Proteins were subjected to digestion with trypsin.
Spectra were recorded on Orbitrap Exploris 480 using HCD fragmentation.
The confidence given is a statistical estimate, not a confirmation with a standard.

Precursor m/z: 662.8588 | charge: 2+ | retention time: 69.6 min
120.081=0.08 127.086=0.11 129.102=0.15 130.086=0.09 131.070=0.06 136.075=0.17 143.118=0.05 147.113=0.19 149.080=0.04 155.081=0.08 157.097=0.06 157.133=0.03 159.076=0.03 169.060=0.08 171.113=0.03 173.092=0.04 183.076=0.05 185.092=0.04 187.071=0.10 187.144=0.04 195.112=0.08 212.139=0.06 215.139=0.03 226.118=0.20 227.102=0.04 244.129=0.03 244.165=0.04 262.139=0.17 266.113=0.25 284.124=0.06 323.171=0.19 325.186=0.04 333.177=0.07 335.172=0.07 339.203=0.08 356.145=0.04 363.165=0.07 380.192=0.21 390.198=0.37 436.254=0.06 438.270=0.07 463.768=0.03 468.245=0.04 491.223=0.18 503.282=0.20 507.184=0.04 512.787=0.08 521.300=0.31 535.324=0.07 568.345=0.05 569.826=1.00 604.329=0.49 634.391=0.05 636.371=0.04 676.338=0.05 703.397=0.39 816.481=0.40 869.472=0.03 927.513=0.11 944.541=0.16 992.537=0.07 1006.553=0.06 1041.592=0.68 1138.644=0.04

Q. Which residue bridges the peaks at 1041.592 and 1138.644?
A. Delta = 97.052; match: proline (P) (residue mass 97.053).

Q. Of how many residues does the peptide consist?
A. Number of residues: 13.

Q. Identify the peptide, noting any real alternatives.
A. EGPPQLVTIGADK, 0.99

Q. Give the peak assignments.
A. {"GP-CO internal": 127.086, "y1-H2O+": 129.102, "y1-NH3+": 130.086, "IG-CO internal": 143.118, "y1+": 147.113, "GP internal": 155.081, "a2+": 159.076, "b2-H2O+": 169.060, "IG internal": 171.113, "b2+": 187.071, "TI-CO internal": 187.144, "PP internal": 195.112, "TI internal": 215.139, "PQ internal": 226.118, "y2-H2O+": 244.129, "y2+": 262.139, "b3-H2O+": 266.113, "b3+": 284.124, "PPQ internal": 323.171, "y3+": 333.177, "PQL internal": 339.203, "b4-H2O+": 363.165, "GPPQ internal": 380.192, "y4+": 390.198, "PPQL internal": 436.254, "PQLV internal": 438.270, "y9-H2O++": 463.768, "b5-H2O+": 491.223, "y5+": 503.282, "y10-NH3++": 512.787, "y10++": 521.300, "PPQLV internal": 535.324, "y11++": 569.826, "y6+": 604.329, "PPQLVT internal": 636.371, "y7+": 703.397, "y8+": 816.481, "y9-NH3+": 927.513, "y9+": 944.541, "b10+": 992.537, "y10+": 1041.592, "y11+": 1138.644}

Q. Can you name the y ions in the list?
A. y1, y2, y3, y4, y5, y6, y7, y8, y9, y10 and y11.